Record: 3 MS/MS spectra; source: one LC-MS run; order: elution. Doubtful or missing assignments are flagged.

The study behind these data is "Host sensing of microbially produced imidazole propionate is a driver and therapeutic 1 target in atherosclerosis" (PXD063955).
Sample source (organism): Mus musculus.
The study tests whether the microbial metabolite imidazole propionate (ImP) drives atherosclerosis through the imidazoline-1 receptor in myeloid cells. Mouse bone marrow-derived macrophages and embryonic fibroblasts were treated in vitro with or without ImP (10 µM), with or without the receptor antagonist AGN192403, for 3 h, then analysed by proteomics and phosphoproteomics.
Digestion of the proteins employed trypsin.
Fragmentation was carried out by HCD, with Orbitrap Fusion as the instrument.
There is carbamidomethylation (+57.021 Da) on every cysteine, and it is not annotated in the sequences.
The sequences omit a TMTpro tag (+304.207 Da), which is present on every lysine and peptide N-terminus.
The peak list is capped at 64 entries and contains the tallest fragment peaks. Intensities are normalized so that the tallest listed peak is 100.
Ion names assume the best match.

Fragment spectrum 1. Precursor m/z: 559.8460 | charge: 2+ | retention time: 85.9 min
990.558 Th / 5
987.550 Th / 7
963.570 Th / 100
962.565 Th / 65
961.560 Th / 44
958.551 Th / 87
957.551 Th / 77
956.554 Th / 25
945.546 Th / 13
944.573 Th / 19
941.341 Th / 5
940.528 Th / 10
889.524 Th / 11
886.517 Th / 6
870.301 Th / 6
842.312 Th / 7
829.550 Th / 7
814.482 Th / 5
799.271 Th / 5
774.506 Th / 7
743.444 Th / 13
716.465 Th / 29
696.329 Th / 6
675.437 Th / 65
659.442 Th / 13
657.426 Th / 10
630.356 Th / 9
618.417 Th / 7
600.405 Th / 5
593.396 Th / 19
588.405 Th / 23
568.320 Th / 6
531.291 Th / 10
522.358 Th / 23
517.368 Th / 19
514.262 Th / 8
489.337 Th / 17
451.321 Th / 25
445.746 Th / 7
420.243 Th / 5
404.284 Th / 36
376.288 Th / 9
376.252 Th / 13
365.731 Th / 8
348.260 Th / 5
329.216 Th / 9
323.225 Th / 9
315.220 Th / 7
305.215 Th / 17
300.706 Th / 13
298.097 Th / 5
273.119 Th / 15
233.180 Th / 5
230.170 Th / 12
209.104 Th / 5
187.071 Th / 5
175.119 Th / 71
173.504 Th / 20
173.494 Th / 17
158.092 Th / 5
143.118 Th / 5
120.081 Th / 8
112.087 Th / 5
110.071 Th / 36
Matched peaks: 175.119 y1+, 531.291 y5+, 630.356 y6+, 743.444 y7+, 376.252 b1+, 489.337 b2+, 588.405 b3+, 659.442 b4+, 716.465 b5+, 829.550 b6+, 944.573 b7+, 158.092 y1-NH3+, 273.119 y2-NH3+, 514.262 y5-NH3+, 348.260 a1+, 112.087 Imm-R-NH3, 305.215 tag ion
Sequences that fit: {"ALVAGIDR": 0.99}
Calculated mass: 1117.6780 Da; Precursor mass error: -0.5 ppm; Bonds covered: 7 of 7; Species: Mus musculus; Precursor neutral mass: 1117.677 Da; Specificity: one end was not made by the enzyme

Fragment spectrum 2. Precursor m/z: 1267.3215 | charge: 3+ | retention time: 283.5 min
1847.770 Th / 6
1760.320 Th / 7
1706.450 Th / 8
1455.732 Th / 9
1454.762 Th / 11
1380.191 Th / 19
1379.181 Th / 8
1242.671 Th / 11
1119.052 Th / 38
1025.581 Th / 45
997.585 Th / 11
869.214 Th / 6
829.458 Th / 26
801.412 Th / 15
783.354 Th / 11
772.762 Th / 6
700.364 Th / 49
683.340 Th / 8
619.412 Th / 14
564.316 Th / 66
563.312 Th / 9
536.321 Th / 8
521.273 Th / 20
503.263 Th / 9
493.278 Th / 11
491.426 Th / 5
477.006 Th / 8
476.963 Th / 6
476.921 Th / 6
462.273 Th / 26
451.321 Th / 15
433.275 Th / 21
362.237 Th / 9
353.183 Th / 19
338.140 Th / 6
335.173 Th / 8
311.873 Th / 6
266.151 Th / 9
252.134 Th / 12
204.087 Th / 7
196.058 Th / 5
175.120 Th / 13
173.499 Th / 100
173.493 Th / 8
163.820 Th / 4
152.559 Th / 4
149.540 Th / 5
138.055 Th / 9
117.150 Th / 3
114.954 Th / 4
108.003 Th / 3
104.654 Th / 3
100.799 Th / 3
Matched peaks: 175.120 y1+, 700.364 y6+, 801.412 y7+, 1242.671 y12+, 1454.762 y14+, 1119.052 y22++, 362.237 b1+, 433.275 b2+, 564.316 b3+, 829.458 b6+, 1025.581 b8+, 683.340 y6-NH3+, 536.321 a3+, 997.585 a8+, 252.134 internal-PPG, 266.151 internal-PPA, 462.273 internal-PPAPV, 521.273 internal-PPGPAT
Sequences that fit: {"GAMPPAPVPP(ox)GTPAPPGPATMMPDGTLGLTPPTTER at M+2": 0.60, "GAMPPAPVPPGTPAPPGPATMM(ox)PDGTLGLTPPTTER at M+2": 0.10, "GAMPPAPVPPGTPAPPGPATM(ox)MPDGTLGLTPPTTER at M+2": 0.05}
Precursor neutral mass: 3798.943 Da (M+2 peak)

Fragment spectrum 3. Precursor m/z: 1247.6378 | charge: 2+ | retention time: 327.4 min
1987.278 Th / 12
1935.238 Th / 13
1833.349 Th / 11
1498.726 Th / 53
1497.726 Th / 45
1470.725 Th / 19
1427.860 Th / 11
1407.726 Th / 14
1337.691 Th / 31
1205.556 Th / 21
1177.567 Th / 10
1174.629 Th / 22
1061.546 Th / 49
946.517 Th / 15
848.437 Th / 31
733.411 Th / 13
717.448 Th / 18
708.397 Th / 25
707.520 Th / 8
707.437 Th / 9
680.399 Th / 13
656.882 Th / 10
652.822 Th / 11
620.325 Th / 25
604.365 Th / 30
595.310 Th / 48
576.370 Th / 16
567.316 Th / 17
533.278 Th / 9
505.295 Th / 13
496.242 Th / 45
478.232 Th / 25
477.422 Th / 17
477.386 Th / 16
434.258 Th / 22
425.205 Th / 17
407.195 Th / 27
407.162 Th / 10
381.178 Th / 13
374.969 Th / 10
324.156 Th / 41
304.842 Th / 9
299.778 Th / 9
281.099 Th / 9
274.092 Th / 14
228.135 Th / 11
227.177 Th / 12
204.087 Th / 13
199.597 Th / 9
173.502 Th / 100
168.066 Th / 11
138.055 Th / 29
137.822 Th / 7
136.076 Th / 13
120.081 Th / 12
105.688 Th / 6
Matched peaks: 434.258 b1+, 604.365 b3+, 717.448 b4+, 946.517 b6+, 1061.546 b7+, 1174.629 b8+, 1337.691 b9+, 1497.726 b10+, 576.370 a3+, 324.156 internal-PPE, 425.205 internal-PPET, 496.242 internal-PPETA, 595.310 internal-PPETAV, 136.076 Imm-Y, 1498.726 b10+ 13C
Sequences that fit: {"EGILNDDIYCPPETAVLLAS": 0.90}
Calculated mass: 2493.2633 Da; Precursor mass error: -0.9 ppm; Bonds covered: 8 of 19; Species: Mus musculus; Precursor neutral mass: 2493.261 Da; Specificity: one end was not made by the enzyme